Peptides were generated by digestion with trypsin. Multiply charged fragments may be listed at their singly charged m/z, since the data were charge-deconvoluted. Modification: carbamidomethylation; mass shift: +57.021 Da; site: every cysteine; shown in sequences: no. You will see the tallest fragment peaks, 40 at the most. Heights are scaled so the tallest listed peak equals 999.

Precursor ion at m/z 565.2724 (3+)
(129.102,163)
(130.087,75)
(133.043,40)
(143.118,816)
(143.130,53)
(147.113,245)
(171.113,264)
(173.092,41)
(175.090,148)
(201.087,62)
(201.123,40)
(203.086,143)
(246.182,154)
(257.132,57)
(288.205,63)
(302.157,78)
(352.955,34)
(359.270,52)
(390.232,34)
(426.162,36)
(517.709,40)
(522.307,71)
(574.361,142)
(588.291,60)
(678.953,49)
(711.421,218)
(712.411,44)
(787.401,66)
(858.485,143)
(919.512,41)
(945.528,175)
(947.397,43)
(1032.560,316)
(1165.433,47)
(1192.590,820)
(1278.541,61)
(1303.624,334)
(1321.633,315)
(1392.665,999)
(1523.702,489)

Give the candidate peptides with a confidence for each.
GLMAECSSFHSQLVK
Confidence: 99%

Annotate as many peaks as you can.
129.102 y1-H2O, 130.087 y1-NH3, 133.043 imm. C(cam), 143.118 a2, 147.113 y1, 171.113 b2, 173.092 internal AE-CO, 175.090 internal MA-CO, 201.087 internal AE, 203.086 internal MA, 246.182 y2, 302.157 b3, 359.270 y3, 574.361 y5, 588.291 y10-NH3^2, 711.421 y6, 858.485 y7, 945.528 y8, 1032.560 y9, 1192.590 y10, 1303.624 y11-H2O, 1321.633 y11, 1392.665 y12, 1523.702 y13